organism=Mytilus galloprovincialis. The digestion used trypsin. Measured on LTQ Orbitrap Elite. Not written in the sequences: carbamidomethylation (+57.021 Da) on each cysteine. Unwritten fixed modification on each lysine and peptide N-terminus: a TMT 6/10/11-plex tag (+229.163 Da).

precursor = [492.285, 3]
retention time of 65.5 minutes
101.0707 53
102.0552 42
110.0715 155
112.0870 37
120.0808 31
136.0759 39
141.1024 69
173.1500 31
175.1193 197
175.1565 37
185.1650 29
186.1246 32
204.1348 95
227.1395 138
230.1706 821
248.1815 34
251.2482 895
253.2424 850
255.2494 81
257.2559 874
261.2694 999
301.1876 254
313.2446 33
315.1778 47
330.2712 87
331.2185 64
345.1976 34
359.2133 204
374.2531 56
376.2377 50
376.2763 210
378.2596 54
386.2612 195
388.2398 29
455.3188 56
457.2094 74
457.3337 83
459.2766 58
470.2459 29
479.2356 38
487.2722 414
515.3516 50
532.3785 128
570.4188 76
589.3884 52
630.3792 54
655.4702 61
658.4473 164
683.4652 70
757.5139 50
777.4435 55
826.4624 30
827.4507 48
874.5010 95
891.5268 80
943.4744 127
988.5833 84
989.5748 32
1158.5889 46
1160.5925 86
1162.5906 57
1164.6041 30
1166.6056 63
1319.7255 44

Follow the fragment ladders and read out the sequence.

Precursor m/z 492.285, charge 3+, neutral mass 1473.833 Da.

y series read C-terminus first; origin at water plus a proton (19.018):
y1 175.1193: +156.1015 = R
y2 532.3785: +357.2592 = K(+229.16)
y? 891.5268: +359.1483 = residues not identified by this step
y? 988.5833: +97.0565 = P
The last y ion falls 486.26 short of MH+, which corresponds to possibly C(+57.02) + P, or E + Q, after taking off the terminal +229.16

From a start of one proton (1.007), the b ions read from the N-terminal end:
b1 359.2133: +358.2060 = E with the terminal +229.16
b2 487.2722: +128.0589 = Q
b? 943.4744: +456.2022 = residues not identified by this step
Mass difference, last b ion to MH+ minus H2O: 513.36 = possibly K(+229.16) + R

Combined: EQP[359.1483 Da]KR. These steps give only the mass of each gap.

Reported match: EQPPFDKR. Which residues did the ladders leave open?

PFD accounts for the 359.1483 gap (calc. 359.148).
Peptide mass: 1473.835 Da (calculated).

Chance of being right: 98%
Peak identities: 101.0707 [imm(Q)]; 102.0552 [imm(E)]; 112.0870 [imm(R-17)]; 120.0808 [imm(F)]; 175.1193 [y1]; 230.1706 [tag ion]; 331.2185 [a1]; 359.2133 [b1]; 459.2766 [a2]; 470.2459 [b2-17]; 487.2722 [b2]; 515.3516 [y2-17]; 532.3785 [y2]; 630.3792 [y3-17]; 777.4435 [y4-17]; 874.5010 [y5-17]; 891.5268 [y5]; 943.4744 [b6]; 988.5833 [y6]